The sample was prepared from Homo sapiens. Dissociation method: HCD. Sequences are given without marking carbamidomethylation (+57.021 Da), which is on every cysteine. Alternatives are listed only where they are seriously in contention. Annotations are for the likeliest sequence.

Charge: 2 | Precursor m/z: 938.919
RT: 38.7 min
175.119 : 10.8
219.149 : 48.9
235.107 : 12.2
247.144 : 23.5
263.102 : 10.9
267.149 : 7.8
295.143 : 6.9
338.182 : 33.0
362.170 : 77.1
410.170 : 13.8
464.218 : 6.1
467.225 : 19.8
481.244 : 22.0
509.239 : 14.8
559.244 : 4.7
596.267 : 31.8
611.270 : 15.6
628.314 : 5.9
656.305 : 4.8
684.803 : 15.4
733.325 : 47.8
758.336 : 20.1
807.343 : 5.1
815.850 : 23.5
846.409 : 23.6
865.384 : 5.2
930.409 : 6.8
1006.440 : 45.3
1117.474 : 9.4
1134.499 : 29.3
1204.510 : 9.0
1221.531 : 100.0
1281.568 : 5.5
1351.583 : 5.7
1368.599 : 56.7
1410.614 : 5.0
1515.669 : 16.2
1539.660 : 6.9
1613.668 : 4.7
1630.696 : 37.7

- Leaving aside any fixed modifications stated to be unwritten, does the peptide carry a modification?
  No.

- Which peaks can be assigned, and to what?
  175.119: y(1) +R | 338.182: y(2) +Y | 467.225: y(3) +E | 596.267: y(4) +E | 733.325: y(5) +H | 846.409: y(6) +L | 1006.440: y(7) +C | 1134.499: y(8) +Q | 1221.531: y(9) +S | 611.270: y(9) 2+ | 1368.599: y(10) +F | 684.803: y(10) 2+ | 1515.669: y(11) +F | 758.336: y(11) 2+ | 1630.696: y(12) +D | 815.850: y(12) 2+ | 865.384: y(13) 2+ +V | 247.144: b(2) +FV | 362.170: b(3) +D | 509.239: b(4) +F | 656.305: b(5) +F | 1281.568: b(10) | 1410.614: b(11) +E | 1539.660: b(12) +E | 1117.474: y(8)-NH3 | 559.244: y(8)-NH3 2+ | 1204.510: y(9)-NH3 | 1351.583: y(10)-NH3 | 1613.668: y(12)-NH3 | 807.343: y(12)-NH3 2+ | 219.149: a(2) | 481.244: a(4) | 628.314: a(5) | 930.409: parent-NH3 2+ | 235.107: int. FS | 263.102: int. DF | 267.149: int. FF-CO | 295.143: int. FF | 410.170: int. DFF

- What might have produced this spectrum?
  FVDFFSQCLHEEYR [near certain]

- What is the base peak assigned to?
  That's y(9) at m/z 1221.531, in other words the last 9 residues (SQCLHEEYR), charge 1+.

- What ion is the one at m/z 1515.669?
  m/z: 1515.669 | Ion: y(11) | Description: the last 11 residues (FFSQCLHEEYR), charge 1+

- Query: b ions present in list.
  b2, b3, b4, b5, b10, b11 and b12.